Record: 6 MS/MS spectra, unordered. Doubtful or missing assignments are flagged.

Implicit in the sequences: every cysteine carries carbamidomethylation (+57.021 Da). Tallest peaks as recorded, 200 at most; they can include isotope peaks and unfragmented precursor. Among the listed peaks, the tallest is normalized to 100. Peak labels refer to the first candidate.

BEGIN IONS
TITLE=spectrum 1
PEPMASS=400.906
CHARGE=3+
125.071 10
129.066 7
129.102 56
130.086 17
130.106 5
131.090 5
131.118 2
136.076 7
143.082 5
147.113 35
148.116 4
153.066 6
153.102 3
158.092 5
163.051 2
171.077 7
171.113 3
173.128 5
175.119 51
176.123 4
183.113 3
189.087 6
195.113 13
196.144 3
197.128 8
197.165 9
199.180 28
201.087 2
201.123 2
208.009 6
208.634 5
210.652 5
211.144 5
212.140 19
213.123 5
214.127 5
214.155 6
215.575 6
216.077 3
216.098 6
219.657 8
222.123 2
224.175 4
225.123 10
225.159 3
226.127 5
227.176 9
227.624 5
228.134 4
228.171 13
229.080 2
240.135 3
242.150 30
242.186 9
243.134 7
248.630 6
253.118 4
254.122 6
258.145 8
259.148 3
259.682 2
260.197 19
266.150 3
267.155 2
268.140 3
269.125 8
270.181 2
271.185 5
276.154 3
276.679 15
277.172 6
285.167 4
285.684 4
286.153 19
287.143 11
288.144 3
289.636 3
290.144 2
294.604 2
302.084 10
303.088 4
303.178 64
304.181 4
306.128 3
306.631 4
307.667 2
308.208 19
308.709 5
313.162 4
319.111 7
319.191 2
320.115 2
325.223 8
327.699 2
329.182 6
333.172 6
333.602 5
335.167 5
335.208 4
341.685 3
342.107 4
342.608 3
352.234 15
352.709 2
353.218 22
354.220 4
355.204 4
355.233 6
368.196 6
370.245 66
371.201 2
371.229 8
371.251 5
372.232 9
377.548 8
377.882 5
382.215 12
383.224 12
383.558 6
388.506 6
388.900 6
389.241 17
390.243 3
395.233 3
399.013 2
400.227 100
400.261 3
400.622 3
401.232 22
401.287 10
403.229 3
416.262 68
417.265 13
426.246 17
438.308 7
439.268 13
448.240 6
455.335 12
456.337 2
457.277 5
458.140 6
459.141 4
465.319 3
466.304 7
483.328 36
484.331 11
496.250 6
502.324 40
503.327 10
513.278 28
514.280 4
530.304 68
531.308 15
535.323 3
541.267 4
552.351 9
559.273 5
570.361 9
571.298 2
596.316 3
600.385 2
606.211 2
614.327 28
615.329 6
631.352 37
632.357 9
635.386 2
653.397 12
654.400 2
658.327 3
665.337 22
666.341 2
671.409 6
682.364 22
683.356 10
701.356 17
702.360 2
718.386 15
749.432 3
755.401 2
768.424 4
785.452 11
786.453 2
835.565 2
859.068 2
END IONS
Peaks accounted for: y1+ +R (175.119); y2+ +Q (303.178); y3+ +L (416.262); y3++ (208.634); y4+ +N (530.304); y5+ +T (631.352); y6+ +S (718.386); b2+ +KL (242.186); b3+ +Q (370.245); b4+ +I (483.328); b5+ +S (570.361); b5++ (285.684); b6+ +T (671.409); b7+ +N (785.452); y1-NH3+ (158.092); y2-H2O+ (285.167); y2-NH3+ (286.153); y4-NH3+ (513.278); y5-NH3+ (614.327); y5-NH3++ (307.667); y6-NH3+ (701.356); b2-H2O+ (224.175); b2-NH3+ (225.159); b3-H2O+ (352.234); b3-NH3+ (353.218); b4-H2O+ (465.319); b4-NH3+ (466.304); b5-H2O+ (552.351); b5-H2O++ (276.679); b5-NH3++ (277.172); b6-H2O+ (653.397); b6-NH3++ (327.699); b7-NH3+ (768.424); a4+ (455.335); prec-NH3+++ (395.233); int ST-H2O (171.077); int IS-CO (173.128); int IS-H2O (183.113); int ST (189.087); int IS (201.123); int LQ-CO (214.155); int TN (216.098); int NL (228.134); int LQ (242.150); int QIS (329.182); int LQI (355.233); y1+ isotope (176.123); y2+ isotope (304.181); b3-NH3+ isotope (354.220); b3+ isotope (371.251); y3+ isotope (417.265); a4+ isotope (456.337); b4+ isotope (484.331); y4-NH3+ isotope (514.280); y4+ isotope (531.308); y5-NH3+ isotope (615.329); y5+ isotope (632.357); b6-H2O+ isotope (654.400); y6-NH3+ isotope (702.360); b7+ isotope (786.453)
Putative peptide: KLQISTNLQR (prob. 99%)
Mods: none; Share of listed intensity explained: 46%; Termini: one end was not made by the enzyme

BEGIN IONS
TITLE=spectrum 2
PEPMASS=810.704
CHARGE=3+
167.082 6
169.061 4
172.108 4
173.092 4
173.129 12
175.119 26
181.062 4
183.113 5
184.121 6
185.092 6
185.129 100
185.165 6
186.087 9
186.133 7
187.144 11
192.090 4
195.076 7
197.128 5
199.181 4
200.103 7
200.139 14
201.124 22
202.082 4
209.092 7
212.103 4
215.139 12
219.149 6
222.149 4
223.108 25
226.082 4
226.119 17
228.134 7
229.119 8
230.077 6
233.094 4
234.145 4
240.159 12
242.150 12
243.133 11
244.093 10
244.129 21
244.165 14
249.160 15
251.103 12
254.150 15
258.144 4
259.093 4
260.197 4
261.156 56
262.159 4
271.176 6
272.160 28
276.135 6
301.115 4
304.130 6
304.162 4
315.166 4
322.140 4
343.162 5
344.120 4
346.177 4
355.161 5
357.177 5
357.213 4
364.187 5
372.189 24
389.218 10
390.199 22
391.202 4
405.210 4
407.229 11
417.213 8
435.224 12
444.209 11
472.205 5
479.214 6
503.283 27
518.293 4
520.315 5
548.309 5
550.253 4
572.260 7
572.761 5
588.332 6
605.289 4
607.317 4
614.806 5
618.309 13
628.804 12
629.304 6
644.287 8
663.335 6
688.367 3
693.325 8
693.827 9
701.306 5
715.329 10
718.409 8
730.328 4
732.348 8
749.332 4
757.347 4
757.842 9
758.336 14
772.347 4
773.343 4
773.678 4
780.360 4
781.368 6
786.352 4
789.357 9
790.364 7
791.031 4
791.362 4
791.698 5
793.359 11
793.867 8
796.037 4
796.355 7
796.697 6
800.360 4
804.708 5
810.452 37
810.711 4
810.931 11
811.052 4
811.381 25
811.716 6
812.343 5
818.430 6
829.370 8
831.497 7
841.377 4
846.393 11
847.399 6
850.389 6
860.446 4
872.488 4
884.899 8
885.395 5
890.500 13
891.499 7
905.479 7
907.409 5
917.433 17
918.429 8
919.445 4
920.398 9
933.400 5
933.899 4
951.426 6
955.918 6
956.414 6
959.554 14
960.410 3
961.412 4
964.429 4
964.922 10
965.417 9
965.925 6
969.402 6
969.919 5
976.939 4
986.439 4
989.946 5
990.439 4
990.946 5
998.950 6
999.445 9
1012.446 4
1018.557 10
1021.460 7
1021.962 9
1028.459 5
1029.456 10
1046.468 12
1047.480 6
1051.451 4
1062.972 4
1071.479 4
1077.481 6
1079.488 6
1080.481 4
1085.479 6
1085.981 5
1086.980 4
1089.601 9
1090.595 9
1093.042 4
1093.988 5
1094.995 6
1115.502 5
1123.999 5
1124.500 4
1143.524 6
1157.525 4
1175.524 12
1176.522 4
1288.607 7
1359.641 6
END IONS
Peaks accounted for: none
Putative peptide: not identified

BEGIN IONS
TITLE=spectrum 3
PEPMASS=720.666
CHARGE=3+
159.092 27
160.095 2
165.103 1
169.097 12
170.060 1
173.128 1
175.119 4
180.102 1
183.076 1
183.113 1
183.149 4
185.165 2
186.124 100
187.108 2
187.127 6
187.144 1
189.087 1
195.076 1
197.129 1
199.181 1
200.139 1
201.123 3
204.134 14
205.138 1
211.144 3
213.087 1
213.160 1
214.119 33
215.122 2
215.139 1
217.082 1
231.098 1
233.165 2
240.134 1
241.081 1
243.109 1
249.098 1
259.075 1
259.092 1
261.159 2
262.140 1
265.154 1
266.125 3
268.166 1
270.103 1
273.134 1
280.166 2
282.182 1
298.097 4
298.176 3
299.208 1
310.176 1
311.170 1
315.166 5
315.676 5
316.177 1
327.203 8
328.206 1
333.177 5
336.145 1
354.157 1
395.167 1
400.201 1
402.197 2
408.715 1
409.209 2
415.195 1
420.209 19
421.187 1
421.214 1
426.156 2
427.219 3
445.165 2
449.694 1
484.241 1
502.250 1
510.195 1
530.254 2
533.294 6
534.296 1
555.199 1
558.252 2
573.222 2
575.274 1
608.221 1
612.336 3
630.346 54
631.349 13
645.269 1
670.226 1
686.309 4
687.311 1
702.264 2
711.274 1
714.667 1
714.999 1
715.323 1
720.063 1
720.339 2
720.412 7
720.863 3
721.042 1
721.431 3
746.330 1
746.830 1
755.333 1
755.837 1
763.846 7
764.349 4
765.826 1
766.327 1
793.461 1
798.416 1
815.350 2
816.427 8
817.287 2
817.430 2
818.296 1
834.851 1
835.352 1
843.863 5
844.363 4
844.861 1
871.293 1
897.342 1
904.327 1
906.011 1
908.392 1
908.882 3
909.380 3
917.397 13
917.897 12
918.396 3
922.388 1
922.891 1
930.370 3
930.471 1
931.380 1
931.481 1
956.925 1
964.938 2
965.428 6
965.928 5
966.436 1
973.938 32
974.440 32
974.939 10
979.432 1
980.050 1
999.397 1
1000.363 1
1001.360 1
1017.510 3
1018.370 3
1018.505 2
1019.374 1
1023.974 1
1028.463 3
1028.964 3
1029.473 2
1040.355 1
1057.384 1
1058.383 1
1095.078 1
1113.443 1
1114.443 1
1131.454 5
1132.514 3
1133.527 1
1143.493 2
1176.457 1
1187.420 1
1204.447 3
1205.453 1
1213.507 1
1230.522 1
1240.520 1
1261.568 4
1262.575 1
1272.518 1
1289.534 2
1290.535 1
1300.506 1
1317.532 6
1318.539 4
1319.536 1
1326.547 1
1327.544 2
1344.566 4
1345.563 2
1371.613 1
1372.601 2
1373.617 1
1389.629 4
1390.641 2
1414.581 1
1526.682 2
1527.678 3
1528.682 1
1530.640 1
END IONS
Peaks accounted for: y2+ +GK (204.134); y3+ +E (333.177); y4+ +S (420.209); y5+ +L (533.294); y6+ +P (630.346); y6++ (315.676); y7+ +W (816.427); y7++ (408.715); y8+ +N (930.471); y11+ +EDS (1261.568); y12+ +Q (1389.629); y13+ +H (1526.682); y13++ (763.846); y14++ +C (843.863); y15++ +F (917.397); y16++ +I (973.938); b2+ +NV (214.119); b3+ +I (327.203); b8+ (1028.463); b9+ +D (1143.493); b10+ +S (1230.522); b11+ +N (1344.566); b12+ +W (1530.640); b12++ (765.826); y2-NH3+ (187.108); y3-H2O+ (315.166); y4-H2O+ (402.197); y6-H2O+ (612.336); y7-H2O+ (798.416); y7-NH3++ (400.201); y10-NH3++ (558.252); y12-H2O+ (1371.613); y12-NH3+ (1372.601); y12-H2O++ (686.309); y13-NH3++ (755.333); y14-H2O++ (834.851); y14-NH3++ (835.352); y15-H2O++ (908.392); y15-NH3++ (908.882); y16-H2O++ (964.938); y16-NH3++ (965.428); b3-NH3+ (310.176); b11-H2O+ (1326.547); b11-NH3+ (1327.544); a2+ (186.124); a3+ (299.208); prec-H2O+++ (714.667); int LS-CO (173.128); int LS-H2O (183.113); int PL-CO (183.149); int VI-CO (185.165); int SE-CO (189.087); int LS (201.123); int PL (211.144); int VI (213.160); int SE (217.082); int IF-CO (233.165); int IF (261.159); int HQ (266.125); int CH-CO (270.103); int PLS-H2O (280.166); int CH (298.097); int PLS (298.176); int HQE (395.167); int IFC (421.187); int CHQ (426.156); int PLSE (427.219); int FCH (445.165); int PLSEG (484.241); int HQED (510.195); int CHQE (555.199); int FCHQ (573.222); imm W (159.092); imm W isotope (160.095); a2+ isotope (187.127); y2+ isotope (205.138); b2+ isotope (215.122); y6++ isotope (316.177); b3+ isotope (328.206); y4+ isotope (421.214); y5+ isotope (534.296); y6+ isotope (631.349); prec-H2O+++ isotope (714.999); y13-NH3++ isotope (755.837); y13++ isotope (764.349); b12++ isotope (766.327); y7+ isotope (817.430); y14++ isotope (844.363); y14++ 2nd isotope (844.861); y15-NH3++ isotope (909.380); y15++ isotope (917.897); y15++ 2nd isotope (918.396); y8+ isotope (931.481); y16-NH3++ isotope (965.928); y16-NH3++ 2nd isotope (966.436); y16++ isotope (974.440); y16++ 2nd isotope (974.939); b8+ isotope (1029.473); y11+ isotope (1262.575); b11+ isotope (1345.563); y12+ isotope (1390.641); y13+ isotope (1527.678); y13+ 2nd isotope (1528.682)
Putative peptide: NVIFCHQEDSNWPLSEGK (prob. 99%)
Mods: only the fixed ones; Share of listed intensity explained: 80%; Termini: one end was not made by the enzyme

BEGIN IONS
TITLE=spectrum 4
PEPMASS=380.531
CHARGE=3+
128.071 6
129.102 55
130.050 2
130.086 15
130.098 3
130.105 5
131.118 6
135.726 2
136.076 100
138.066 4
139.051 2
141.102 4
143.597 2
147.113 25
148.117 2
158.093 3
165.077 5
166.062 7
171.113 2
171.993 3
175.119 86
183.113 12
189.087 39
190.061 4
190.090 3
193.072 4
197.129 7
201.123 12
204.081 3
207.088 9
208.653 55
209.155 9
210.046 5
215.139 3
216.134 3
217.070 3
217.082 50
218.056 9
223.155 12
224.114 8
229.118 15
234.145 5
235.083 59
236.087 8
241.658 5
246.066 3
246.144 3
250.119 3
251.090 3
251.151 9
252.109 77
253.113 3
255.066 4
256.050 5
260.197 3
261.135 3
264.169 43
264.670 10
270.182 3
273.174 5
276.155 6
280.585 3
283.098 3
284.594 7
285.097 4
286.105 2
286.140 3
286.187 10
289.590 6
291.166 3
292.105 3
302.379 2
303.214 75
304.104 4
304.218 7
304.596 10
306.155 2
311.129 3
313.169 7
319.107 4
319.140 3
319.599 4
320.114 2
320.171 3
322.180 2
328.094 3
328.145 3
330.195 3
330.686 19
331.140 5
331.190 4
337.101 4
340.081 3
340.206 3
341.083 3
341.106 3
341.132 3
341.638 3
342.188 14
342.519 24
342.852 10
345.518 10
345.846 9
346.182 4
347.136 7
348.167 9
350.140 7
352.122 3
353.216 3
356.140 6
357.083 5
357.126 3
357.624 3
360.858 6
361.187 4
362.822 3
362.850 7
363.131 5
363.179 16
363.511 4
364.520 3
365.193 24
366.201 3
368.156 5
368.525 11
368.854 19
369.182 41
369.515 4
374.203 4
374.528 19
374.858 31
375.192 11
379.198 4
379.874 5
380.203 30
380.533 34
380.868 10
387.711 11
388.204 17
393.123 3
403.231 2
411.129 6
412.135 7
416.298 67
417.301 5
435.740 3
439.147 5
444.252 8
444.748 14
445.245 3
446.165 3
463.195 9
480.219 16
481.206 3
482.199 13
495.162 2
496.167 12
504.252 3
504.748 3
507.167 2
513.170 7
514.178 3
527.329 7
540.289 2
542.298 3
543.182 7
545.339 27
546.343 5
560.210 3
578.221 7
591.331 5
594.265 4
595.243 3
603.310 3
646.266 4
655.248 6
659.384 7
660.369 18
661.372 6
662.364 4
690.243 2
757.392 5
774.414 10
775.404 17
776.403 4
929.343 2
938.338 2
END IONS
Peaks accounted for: y1+ +R (175.119); y2+ +K (303.214); y3+ +L (416.298); y3++ (208.653); y4+ +E (545.339); y4++ (273.174); y5+ +N(deam) (660.369); y5++ (330.686); y6++ +N(deam) (388.204); y7++ +I (444.748); y8+++ +H (342.519); b2+ +NH (252.109); b3+ +I (365.193); b4+ +N(deam) (480.219); b5+ +N(deam) (595.243); y1-NH3+ (158.093); y2-NH3+ (286.187); y2-NH3++ (143.597); y4-H2O+ (527.329); y4-H2O++ (264.169); y7-H2O++ (435.740); b2-NH3+ (235.083); b3-NH3+ (348.167); b4-NH3+ (463.195); b5-NH3+ (578.221); a2+ (224.114); prec-H2O+++ (374.528); prec-NH3+++ (374.858); prec+++ (380.533); int IN(deam)-CO (201.123); int HI-CO (223.155); int IN(deam) (229.118); int HI (251.151); int HIN(deam)N(deam) (481.206); y3++ isotope (209.155); b2-NH3+ isotope (236.087); b2+ isotope (253.113); y4-H2O++ isotope (264.670); y2+ isotope (304.218); y5++ isotope (331.190); y8+++ isotope (342.852); prec-NH3+++ isotope (375.192); prec+++ isotope (380.868); y3+ isotope (417.301); y4+ isotope (546.343); y5+ isotope (661.372)
Putative peptide: NHIN(deam)N(deam)ELKR (prob. 99%)
Mods: deamidation on N4 and deamidation on N5; Share of listed intensity explained: 48%

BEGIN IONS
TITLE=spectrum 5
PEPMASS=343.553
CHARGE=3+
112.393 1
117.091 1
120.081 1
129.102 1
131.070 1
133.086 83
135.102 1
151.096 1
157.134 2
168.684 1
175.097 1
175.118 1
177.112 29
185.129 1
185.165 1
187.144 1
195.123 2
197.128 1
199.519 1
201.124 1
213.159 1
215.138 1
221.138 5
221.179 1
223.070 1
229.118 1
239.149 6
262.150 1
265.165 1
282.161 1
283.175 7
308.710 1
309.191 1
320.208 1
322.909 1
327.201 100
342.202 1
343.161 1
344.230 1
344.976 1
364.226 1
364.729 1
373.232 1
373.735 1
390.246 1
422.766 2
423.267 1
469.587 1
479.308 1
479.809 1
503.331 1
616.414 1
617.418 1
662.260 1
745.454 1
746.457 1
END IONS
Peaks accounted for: y1+ +R (175.118); y2+ +S (262.150); y3+ +K (390.246); y4+ +I (503.331); y5+ +I (616.414); y5++ (308.710); y6+ +E (745.454); y6++ (373.232); y7++ +V (422.766); y8++ +L (479.308); b2+ +AL (185.129); y6-H2O++ (364.226); a2+ (157.134); y6-H2O++ isotope (364.729); y6++ isotope (373.735); y7++ isotope (423.267); y8++ isotope (479.809); y5+ isotope (617.418); y6+ isotope (746.457)
Putative peptide: ALVEIIKSR (prob. 90%)
Mods: none; Share of listed intensity explained: 5%; Termini: one end was not made by the enzyme

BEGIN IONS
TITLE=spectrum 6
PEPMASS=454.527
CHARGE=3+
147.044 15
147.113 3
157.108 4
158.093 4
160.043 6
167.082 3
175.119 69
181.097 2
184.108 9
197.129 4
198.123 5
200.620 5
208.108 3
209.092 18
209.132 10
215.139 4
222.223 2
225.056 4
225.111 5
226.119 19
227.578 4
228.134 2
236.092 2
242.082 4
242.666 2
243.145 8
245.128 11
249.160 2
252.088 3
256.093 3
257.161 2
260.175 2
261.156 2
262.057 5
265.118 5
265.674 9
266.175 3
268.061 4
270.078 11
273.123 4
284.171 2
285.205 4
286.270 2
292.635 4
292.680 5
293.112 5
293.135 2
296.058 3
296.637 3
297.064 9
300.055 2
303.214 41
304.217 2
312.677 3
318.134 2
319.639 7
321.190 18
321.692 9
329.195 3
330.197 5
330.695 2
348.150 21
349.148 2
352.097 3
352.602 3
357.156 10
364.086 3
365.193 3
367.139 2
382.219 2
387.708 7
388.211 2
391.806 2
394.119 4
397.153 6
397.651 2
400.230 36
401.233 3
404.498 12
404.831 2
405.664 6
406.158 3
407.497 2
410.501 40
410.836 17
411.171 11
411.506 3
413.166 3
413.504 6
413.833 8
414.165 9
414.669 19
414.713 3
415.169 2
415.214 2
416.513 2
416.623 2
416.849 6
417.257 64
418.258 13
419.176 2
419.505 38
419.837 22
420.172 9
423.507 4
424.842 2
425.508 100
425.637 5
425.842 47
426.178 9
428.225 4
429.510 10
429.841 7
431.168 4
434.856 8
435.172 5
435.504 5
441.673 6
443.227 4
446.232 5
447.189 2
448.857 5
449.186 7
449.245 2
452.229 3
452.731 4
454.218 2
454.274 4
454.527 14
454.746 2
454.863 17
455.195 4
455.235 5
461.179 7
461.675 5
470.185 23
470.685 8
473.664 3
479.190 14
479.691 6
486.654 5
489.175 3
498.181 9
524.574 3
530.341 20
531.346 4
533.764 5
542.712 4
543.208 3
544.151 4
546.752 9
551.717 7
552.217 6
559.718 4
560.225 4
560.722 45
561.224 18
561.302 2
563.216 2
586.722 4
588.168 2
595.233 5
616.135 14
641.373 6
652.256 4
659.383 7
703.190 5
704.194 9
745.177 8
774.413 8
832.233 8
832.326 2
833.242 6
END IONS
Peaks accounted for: none
Putative peptide: none found

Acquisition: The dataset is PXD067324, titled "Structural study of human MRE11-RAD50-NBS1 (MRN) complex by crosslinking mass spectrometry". Species of origin: Homo sapiens. Crosslinking mass spectrometry of purified recombinant human MRE11-RAD50-NBS1 (MRN) complex bound to DNA in the presence of ATM, to support cryo-EM structural models of DNA end sensing. One crosslinked gel sample was injected twice with two stepped collision energy settings. Digestion of the proteins employed trypsin. The mass spectrometer was Orbitrap Exploris 480. Fragment peaks have been charge-reduced to 1+ wherever their charge could be determined.